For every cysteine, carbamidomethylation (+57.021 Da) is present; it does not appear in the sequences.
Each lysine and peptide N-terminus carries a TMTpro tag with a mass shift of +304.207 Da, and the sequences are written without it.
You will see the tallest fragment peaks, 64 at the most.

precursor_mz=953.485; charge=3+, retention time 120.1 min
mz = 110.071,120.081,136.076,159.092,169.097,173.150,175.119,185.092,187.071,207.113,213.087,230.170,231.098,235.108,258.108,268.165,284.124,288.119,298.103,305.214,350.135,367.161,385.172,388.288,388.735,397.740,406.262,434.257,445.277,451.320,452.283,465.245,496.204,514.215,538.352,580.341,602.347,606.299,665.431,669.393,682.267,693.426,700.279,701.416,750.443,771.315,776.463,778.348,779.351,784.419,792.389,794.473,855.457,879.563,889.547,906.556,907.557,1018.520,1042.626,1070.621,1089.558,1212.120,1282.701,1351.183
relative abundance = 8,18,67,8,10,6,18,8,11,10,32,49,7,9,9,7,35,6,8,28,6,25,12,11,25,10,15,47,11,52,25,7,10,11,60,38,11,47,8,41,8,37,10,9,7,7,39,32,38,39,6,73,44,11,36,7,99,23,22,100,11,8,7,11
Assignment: FQLTLYPDATEGEAYADMSK
How sure: near certain
Formula: C116[13C]14H198N24[15N]4O41S; Matched intensity: 69%; Cleavages seen: 14 of 19; Protein match: Intermembrane lipid transfer protein VPS13C (VPS13C, Q709C8); Species: Homo sapiens; Measured neutral mass: 2857.433 Da; Order not shown by the fragments: P7-D8, A9-E13
Peaks accounted for: 120.081 [F immonium] | 136.076 [Y immonium] | 185.092 [PD-CO internal] | 187.071 [DA internal] | 207.113 [AY-CO internal] | 213.087 [PD internal] | 231.098 [TE internal] | 235.108 [AY internal] | 258.108 [GEA internal] | 284.124 [PDA internal] | 288.119 [DAT internal] | 305.214 [cleaved tag] | 350.135 [YAD internal] | 385.172 [PDAT internal] | 451.320 [y1+] | 452.283 [b1+] | 514.215 [PDATE internal] | 538.352 [y2+] | 580.341 [b2+] | 665.431 [a3+] | 669.393 [y3+] | 693.426 [b3+] | 776.463 [b4-H2O+] | 784.419 [y4+] | 794.473 [b4+] | 855.457 [y5+] | 879.563 [a5+] | 889.547 [b5-H2O+] | 907.557 [b5+] | 1018.520 [y6+] | 1042.626 [a6+] | 1070.621 [b6+] | 1089.558 [y7+] | 1282.701 [b8+]

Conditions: The sample was taken from Homo sapiens. Protease used: trypsin. Fragmentation: HCD; instrument: Orbitrap Exploris 480.